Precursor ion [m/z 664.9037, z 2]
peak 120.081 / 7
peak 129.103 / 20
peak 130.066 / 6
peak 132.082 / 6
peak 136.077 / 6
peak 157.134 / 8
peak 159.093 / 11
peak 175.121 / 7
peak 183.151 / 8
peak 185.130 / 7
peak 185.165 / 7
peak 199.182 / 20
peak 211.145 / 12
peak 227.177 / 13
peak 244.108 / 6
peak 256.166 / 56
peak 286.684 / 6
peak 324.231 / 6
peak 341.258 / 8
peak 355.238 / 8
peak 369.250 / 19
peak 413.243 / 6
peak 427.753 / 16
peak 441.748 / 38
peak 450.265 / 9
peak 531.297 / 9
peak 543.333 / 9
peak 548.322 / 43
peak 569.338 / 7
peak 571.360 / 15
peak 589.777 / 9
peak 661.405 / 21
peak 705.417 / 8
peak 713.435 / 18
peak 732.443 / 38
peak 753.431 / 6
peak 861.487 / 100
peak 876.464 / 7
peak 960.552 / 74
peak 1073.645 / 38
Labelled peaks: imm(Y) 136.077; AI-28 internal 157.134; y1 175.121; LP-28 internal 183.151; AI internal 185.130; IL-28 internal 199.182; LP internal 211.145; IL internal 227.177; b3 256.166; a4 341.258; b4 369.250; LVEA internal 413.243; y4-17 531.297; y4 548.322; y5 661.405; y6 732.443; y7 861.487; y8 960.552; y9 1073.645
Suggested sequence: AAILVEALPYIR (confidence 0.99)
PTMs: none
Bonds covered: 7 of 11
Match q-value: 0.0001
From protein: Acetylglutamate kinase (argB, A0A1M6J1V5)
Location: 8-19

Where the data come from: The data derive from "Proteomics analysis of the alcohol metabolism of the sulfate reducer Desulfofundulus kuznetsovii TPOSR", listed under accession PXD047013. Species sampled: Desulfofundulus sp. TPOSR. Conditions of this sample: strain: TPOSR (DSM 110707); genome: GCF_011393055.1; material: cells; treatment: lactate (20 mM) as electron donor; time: mid-exponential phase. The digesting enzyme was trypsin. How were the spectra acquired? On Orbitrap Exploris 480, using HCD.